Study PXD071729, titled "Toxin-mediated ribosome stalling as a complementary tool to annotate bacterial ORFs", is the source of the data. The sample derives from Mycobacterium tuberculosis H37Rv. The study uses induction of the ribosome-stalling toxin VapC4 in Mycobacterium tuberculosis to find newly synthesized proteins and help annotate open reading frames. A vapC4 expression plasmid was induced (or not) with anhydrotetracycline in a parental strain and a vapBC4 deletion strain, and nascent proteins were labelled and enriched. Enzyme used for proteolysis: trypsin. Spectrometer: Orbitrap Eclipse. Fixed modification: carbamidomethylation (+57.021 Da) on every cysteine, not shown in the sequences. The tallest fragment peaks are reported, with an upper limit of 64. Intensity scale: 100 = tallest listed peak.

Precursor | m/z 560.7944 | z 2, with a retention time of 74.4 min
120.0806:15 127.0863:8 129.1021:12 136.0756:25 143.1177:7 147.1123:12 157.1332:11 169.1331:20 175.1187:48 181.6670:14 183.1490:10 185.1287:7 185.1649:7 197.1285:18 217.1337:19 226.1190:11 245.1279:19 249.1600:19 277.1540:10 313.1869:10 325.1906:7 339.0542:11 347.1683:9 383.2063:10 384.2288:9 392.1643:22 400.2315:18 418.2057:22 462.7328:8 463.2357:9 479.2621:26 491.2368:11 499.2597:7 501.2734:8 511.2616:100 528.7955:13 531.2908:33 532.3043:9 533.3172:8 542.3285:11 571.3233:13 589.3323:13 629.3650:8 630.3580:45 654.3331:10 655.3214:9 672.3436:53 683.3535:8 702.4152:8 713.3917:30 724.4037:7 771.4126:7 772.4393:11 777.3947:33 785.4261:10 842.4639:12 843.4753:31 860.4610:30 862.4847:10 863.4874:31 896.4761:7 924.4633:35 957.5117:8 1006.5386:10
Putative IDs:
* VPFM[+15.9949]VLAGDR [99%]
Modifications: oxidation on M4
Theoretical neutral mass: 1119.5747 Da
Precursor error: -0.4 ppm
Explained intensity: 49%
Backbone bonds with an ion: 8 of 9
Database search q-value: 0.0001
Observed mass: 1119.574 Da
Peaks accounted for: 511.26 y9(2+) | 175.12 y1 | 630.36 y6 | 924.46 y8 | 777.39 y7 | 531.29 y5 | 860.46 y8-CH4SO | 713.39 y7-CH4SO | 479.26 y9-CH4SO(2+) | 418.21 y4 | 392.16 internal PFM[+15.9949] | 169.13 a2 | 197.13 b2 | 120.08 imm F | 528.80 p-CH4SO(2+) | 491.24 b4 | 347.17 y3 | 463.24 a4 | 957.51 y9-CH4SO | 462.73 y8(2+)
Another precursor seems to contribute: LAQALGINDLGNTPQR, charge 3, m/z 560.97; its peaks: 185.13 b2 | 313.19 b3 | 400.23 y3 | 672.34 y6 | 785.43 y7